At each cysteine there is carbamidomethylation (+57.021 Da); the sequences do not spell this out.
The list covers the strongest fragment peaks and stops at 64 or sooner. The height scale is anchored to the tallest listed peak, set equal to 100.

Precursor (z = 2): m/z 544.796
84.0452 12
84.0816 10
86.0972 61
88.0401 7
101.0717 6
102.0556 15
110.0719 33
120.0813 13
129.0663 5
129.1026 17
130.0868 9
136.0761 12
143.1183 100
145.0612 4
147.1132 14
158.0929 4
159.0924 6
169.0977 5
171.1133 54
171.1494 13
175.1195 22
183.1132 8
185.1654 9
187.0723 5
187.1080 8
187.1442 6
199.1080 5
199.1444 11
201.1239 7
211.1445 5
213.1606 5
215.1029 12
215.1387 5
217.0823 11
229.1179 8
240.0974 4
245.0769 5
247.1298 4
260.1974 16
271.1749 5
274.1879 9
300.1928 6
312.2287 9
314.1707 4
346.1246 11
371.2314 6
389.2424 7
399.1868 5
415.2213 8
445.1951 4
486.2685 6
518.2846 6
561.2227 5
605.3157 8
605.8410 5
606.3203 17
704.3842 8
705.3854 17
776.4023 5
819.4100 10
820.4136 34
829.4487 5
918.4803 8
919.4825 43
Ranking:
#1 AVVDVSEELK, high
Formula: C47H81N11O18
Theoretical neutral mass: 1087.5761 Da
Matched intensity: 48%
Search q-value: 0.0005
Species: Streptomyces rimosus
Observed mass: 1087.577 Da
Cleavage: one end was not made by the enzyme
Residues the ladder does not order: A1-V2
Labelled peaks:
  84.0452 imm E-H2O
  84.0816 imm K-NH3
  86.0972 imm L/I
  88.0401 imm D
  102.0556 imm E
  129.1026 y1-H2O
  130.0868 y1-NH3
  143.1183 a2
  147.1132 y1
  171.1133 b2
  260.1974 y2
  314.1707 int(VVD)
  346.1246 int(SEE)
  371.2314 y3-H2O
  389.2424 y3
  445.1951 int(VSEE)
  518.2846 y4
  605.3157 y5
  704.3842 y6
  819.4100 y7
  918.4803 y8

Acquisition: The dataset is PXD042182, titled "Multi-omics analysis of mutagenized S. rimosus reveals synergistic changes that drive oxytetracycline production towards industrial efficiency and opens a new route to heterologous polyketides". The origin of the sample is Streptomyces rimosus subsp. rimosus. Enzymatic digestion was performed using trypsin. Note that the instrument was Q Exactive HF. Fragment peaks have been charge-reduced to 1+ wherever their charge could be determined.